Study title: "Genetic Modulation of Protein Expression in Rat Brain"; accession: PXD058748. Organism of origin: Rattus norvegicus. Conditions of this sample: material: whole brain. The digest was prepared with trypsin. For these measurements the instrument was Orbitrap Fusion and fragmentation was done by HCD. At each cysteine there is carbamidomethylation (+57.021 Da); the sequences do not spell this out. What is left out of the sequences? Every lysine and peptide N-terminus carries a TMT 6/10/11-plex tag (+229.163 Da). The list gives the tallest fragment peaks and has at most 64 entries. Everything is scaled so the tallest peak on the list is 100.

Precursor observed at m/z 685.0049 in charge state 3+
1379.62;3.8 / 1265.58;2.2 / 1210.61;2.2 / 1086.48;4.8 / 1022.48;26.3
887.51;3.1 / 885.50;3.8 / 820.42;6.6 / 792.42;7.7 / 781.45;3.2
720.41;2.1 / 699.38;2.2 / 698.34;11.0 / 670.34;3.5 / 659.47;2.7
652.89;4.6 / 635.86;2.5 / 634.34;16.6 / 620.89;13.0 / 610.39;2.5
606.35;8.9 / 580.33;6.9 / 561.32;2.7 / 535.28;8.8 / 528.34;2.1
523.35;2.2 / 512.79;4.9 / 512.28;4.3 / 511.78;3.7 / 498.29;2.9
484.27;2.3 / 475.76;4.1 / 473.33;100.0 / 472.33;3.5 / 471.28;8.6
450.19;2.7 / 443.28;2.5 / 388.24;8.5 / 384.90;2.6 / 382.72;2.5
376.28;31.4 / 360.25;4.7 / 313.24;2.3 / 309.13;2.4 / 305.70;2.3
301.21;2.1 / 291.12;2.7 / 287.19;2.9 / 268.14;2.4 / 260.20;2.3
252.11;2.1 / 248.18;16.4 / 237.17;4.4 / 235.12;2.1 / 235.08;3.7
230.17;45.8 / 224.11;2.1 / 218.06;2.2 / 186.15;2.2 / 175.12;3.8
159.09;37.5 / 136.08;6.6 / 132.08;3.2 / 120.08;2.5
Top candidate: GTM[Oxidation]YWSDWGNHPK
Estimated confidence: 99%
Precursor mass error: -0.0 ppm | Explained intensity: 72% | Bond coverage: 9 of 12 | Source protein: Prolow-density lipoprotein receptor-related protein 1 (Lrp1, G3V928) | Protein's organism: Rattus norvegicus | Measured neutral mass: 2051.993 Da | Residues the ladder does not order: W5-D7, G9-N10
Annotated peaks: 136.08 -> imm. Y; 159.09 -> imm. W; 224.11 -> internal NH-CO; 230.17 -> cleaved tag; 235.12 -> internal HP; 237.17 -> y2 2+; 252.11 -> internal NH; 287.19 -> b1; 305.70 -> y3 2+; 309.13 -> internal GNH; 360.25 -> a2; 376.28 -> y1; 382.72 -> y5-NH3 2+; 388.24 -> b2; 471.28 -> b3-CH4SO; 473.33 -> y2; 475.76 -> y6-NH3 2+; 484.27 -> y6 2+; 535.28 -> b3; 610.39 -> y3; 634.34 -> b4-CH4SO; 670.34 -> a4; 698.34 -> b4; 781.45 -> y5; 820.42 -> b5-CH4SO; 1022.48 -> b7-CH4SO; 1086.48 -> b7; 1265.58 -> b9-CH4SO; 1379.62 -> b10-CH4SO